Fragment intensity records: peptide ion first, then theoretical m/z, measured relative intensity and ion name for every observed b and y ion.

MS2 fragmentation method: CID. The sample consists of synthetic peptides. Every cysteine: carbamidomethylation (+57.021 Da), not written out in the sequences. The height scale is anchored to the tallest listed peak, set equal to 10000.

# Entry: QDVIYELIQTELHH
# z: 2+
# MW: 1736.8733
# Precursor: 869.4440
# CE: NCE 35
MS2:
• 293.136=500 [y2]
• 343.161=1500 [b3]
• 406.220=1400 [y3]
• 439.230=1100 [y7^2]
• 456.245=1100 [b4]
• 535.262=1300 [y4]
• 560.293=100 [y9^2]
• 619.309=600 [b5]
• 636.310=3501 [y5]
• 641.825=600 [y10^2]
• 698.367=1000 [y11^2]
• 747.901=4099 [y12^2]
• 748.351=2900 [b6]
• 764.369=3701 [y6]
• 791.909=400 [b13^2]
• 805.415=500 [y13^2]
• 861.435=10000 [b7]
• 877.453=2300 [y7]
• 974.519=1400 [b8]
• 990.537=3101 [y8]
• 1102.578=1100 [b9]
• 1119.579=3301 [y9]
• 1203.626=600 [b10]
• 1282.643=4299 [y10]
• 1332.668=300 [b11]
• 1395.727=1400 [y11]
• 1445.752=100 [b12]
• 1494.795=200 [y12]
• 1582.811=700 [b13]

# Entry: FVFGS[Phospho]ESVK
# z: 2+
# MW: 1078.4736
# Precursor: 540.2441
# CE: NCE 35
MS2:
• 231.632=100 [y4^2]
• 246.181=400 [y2]
• 247.144=2900 [b2]
• 315.131=200 [y5^2]
• 333.213=400 [y3]
• 343.641=200 [y6^2]
• 394.213=1400 [b3]
• 451.234=700 [b4]
• 462.256=1500 [y4]
• 466.710=200 [y8^2]
• 618.232=300 [b5]
• 629.254=700 [y5]
• 686.276=2700 [y6]
• 747.275=800 [b6]
• 833.344=10000 [y7]
• 834.307=3301 [b7]
• 932.412=900 [y8]
• 933.375=900 [b8]

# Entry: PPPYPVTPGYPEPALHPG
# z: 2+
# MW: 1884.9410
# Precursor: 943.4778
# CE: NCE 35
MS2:
• 292.166=200 [b3]
• 310.151=300 [y3]
• 455.229=800 [b4]
• 567.783=300 [y11^2]
• 591.325=1100 [y6]
• 618.306=200 [y12^2]
• 651.350=400 [b6]
• 716.367=600 [y14^2]
• 752.398=900 [b7]
• 797.899=200 [y15^2]
• 817.420=900 [y8]
• 846.425=2100 [y16^2]
• 849.451=500 [b8]
• 857.435=10000 [b16^2]
• 894.951=4700 [y17^2]
• 906.472=1000 [b9]
• 980.484=200 [y9]
• 1037.505=200 [y10]
• 1069.535=1300 [b10]
• 1134.558=2300 [y11]
• 1235.605=500 [y12]
• 1295.631=1600 [b12]
• 1431.727=1100 [y14]
• 1463.721=300 [b14]
• 1576.805=2100 [b15]
• 1691.843=400 [y16]
• 1713.864=200 [b16]

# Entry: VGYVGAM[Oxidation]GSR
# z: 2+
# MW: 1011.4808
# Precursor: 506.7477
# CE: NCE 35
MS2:
• 157.097=100 [b2]
• 175.119=100 [y1]
• 262.151=200 [y2]
• 269.126=200 [y5^2]
• 297.637=100 [y6^2]
• 319.172=800 [y3]
• 320.160=3601 [b3]
• 347.171=600 [y7^2]
• 419.229=2700 [b4]
• 428.703=4800 [y8^2]
• 457.213=1300 [y9^2]
• 466.208=1200 [y4]
• 476.250=1500 [b5]
• 537.245=1300 [y5]
• 547.287=400 [b6]
• 594.266=10000 [y6]
• 693.335=4399 [y7]
• 694.323=2200 [b7]
• 751.344=300 [b8]
• 838.376=400 [b9]
• 856.398=400 [y8]
• 913.420=700 [y9]